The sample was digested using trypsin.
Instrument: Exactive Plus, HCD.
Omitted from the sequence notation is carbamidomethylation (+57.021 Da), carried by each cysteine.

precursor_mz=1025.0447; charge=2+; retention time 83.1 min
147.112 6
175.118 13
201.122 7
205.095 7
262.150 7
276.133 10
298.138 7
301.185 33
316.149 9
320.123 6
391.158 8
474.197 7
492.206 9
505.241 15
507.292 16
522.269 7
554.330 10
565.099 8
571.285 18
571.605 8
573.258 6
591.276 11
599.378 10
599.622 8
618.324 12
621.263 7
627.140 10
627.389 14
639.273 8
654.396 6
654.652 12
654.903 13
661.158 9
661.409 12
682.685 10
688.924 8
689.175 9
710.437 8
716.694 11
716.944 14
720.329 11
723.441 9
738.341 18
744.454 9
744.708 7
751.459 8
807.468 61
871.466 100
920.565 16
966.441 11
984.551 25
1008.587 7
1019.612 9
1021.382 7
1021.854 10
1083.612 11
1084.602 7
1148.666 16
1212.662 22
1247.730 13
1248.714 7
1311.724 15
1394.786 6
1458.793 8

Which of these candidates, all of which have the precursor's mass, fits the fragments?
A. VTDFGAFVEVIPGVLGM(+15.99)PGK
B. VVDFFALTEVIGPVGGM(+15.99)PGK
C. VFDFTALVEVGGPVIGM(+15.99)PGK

A

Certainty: 99%
Assignments: 147.112 is y1, 301.185 is y3, 505.241 is y5, 618.324 is y6, 871.466 is y9, 984.551 is y10, 1083.612 is y11, 1212.662 is y12, 1311.724 is y13, 1458.793 is y14, 201.122 is b2, 316.149 is b3, 591.276 is b6, 738.341 is b7, 554.330 is y6-CH4SO, 807.468 is y9-CH4SO, 1019.612 is y11-CH4SO, 1148.666 is y12-CH4SO, 1247.730 is y13-CH4SO, 298.138 is b3-H2O, 573.258 is b6-H2O, 720.329 is b7-H2O, 276.133 is int. FGA, 320.123 is int. DFG, 391.158 is int. DFGA, 571.285 is int. PGVLGM(+15.99)